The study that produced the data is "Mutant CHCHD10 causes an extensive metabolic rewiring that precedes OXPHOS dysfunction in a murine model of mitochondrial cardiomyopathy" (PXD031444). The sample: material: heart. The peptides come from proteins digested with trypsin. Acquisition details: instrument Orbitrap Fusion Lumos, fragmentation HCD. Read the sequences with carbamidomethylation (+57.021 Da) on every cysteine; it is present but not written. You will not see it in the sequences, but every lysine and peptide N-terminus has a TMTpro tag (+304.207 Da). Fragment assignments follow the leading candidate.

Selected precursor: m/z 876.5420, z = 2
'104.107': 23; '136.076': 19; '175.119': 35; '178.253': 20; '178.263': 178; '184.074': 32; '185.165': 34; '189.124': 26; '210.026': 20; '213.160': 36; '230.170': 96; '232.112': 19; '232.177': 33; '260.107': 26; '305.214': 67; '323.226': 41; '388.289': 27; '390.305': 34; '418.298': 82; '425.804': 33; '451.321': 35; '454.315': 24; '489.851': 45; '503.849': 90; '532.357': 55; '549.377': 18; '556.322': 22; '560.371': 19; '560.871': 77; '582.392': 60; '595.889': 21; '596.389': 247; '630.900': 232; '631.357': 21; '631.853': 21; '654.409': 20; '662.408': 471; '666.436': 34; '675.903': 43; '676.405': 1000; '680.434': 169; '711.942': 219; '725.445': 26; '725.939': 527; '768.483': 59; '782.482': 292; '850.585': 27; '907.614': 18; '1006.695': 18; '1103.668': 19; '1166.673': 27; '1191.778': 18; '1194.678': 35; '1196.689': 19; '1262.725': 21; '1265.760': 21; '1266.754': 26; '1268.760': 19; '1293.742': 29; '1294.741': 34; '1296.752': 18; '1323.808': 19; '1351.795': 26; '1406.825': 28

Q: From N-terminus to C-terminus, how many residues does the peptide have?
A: 12 residues.

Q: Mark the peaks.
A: [(189.124, "y2 +VA"), (418.298, "b1 +I"), (1006.695, "b4 +KGV"), (560.871, "b6++ +GG"), (1191.778, "b7 +A"), (596.389, "b7++"), (1351.795, "b8 +C"), (676.405, "b8++"), (725.939, "b9++ +V"), (782.482, "b10++ +L"), (390.305, "a1"), (1323.808, "a8"), (185.165, "int. VL-CO"), (213.160, "int. VL"), (232.112, "int. CV-CO"), (260.107, "int. CV"), (305.214, "intact tag")]

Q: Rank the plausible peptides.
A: IKGVGGACVLVA
P(correct): 99%
Not ruled out: n/a

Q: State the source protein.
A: Large ribosomal subunit protein uL15 (Rpl27a, P14115), residues 137 to 148.

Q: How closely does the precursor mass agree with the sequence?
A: The calculated m/z equals 876.5385; accordingly, the error equals +4.0 ppm.

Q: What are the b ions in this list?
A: b1, b4, b6, b7, b8, b9 and b10.